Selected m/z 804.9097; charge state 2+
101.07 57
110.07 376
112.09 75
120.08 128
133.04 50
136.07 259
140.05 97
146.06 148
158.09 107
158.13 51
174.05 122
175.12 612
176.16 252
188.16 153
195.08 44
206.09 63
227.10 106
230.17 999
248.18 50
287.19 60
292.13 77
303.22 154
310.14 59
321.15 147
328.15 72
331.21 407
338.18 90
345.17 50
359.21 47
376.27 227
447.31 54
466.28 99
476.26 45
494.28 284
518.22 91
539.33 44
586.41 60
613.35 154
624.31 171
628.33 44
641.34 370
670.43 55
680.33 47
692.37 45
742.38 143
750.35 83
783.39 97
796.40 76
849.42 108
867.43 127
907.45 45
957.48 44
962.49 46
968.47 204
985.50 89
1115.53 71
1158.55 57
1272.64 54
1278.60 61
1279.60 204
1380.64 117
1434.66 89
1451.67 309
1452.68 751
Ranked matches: {"(+229.16)-TYFPETW(+3.99)IYR": 0.45}
Neutral mass: 1607.805 Da
Peak assignments:
101.07 57 n/a
110.07 376 n/a
112.09 75 immonium R-NH3
120.08 128 immonium F
133.04 50 n/a
136.07 259 immonium Y
140.05 97 n/a
146.06 148 n/a
158.09 107 y1-NH3
158.13 51 n/a
174.05 122 n/a
175.12 612 y1
176.16 252 n/a
188.16 153 n/a
195.08 44 n/a
206.09 63 n/a
227.10 106 int PE
230.17 999 whole tag
248.18 50 n/a
287.19 60 n/a
292.13 77 int TW(+3.99)
303.22 154 a1
310.14 59 int PET-H2O
321.15 147 y2-NH3
328.15 72 int PET
331.21 407 b1
338.18 90 y2
345.17 50 n/a
359.21 47 n/a
376.27 227 n/a
447.31 54 n/a
466.28 99 a2
476.26 45 b2-H2O
494.28 284 b2
518.22 91 int PETW(+3.99)
539.33 44 n/a
586.41 60 n/a
613.35 154 a3
624.31 171 y4-NH3
628.33 44 n/a
641.34 370 b3
670.43 55 n/a
680.33 47 n/a
692.37 45 n/a
742.38 143 y5
750.35 83 n/a
783.39 97 n/a
796.40 76 prec-NH3^2
849.42 108 b5-H2O
867.43 127 b5
907.45 45 n/a
957.48 44 n/a
962.49 46 n/a
968.47 204 y7
985.50 89 n/a
1115.53 71 y8
1158.55 57 b7
1272.64 54 n/a
1278.60 61 y9
1279.60 204 n/a
1380.64 117 n/a
1434.66 89 n/a
1451.67 309 n/a
1452.68 751 n/a

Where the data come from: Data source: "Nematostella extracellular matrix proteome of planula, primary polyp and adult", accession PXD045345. organism=Nematostella vectensis. Mesoglea decellularized with N-lauryl-sarcosinate and water washes; proteins solubilized in 1 M DTT at 90 °C, TCA precipitated, SP3 trypsin digestion, TMT10plex labelling pooled as TMT9plex, offline high pH RP fractionation, LC-MS/MS on Q Exactive. Recorded for this sample: material: decellularized mesoglea (extracellular matrix). Proteolysis: trypsin. Instrument for these spectra: Q Exactive.